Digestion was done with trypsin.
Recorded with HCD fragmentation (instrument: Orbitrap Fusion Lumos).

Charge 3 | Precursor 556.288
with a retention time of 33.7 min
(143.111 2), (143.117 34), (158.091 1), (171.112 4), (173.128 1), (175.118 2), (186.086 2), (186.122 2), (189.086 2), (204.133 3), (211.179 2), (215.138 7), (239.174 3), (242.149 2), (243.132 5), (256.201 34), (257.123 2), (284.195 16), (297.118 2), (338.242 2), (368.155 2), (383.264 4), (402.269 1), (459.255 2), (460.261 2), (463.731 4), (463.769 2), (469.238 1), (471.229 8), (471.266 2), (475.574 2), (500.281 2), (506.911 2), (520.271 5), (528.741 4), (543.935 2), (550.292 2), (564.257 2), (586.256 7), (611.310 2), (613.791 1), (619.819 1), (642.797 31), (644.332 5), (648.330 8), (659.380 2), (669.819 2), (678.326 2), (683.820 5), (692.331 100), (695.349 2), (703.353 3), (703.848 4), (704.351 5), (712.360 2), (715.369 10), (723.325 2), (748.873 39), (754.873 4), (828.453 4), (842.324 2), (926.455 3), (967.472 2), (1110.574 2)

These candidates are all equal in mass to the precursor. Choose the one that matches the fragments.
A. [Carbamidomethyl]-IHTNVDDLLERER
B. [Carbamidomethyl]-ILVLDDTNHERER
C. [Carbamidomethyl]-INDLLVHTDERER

[Carbamidomethyl]-ILVLDDTNHERER, listed as B. Matched b and y fragment ions: 4 for A, 11 for B and 4 for C.

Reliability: 85%
Fragment assignments:
* 175.118 = y1
* 460.261 = y3
* 471.229 = y7^2+
* 528.741 = y8^2+
* 586.256 = y9^2+
* 642.797 = y10^2+
* 692.331 = y11^2+
* 748.873 = y12^2+
* 171.112 = b1
* 284.195 = b2
* 383.264 = b3
* 158.091 = y1-NH3
* 683.820 = y11-NH3^2+
* 143.117 = a1
* 256.201 = a2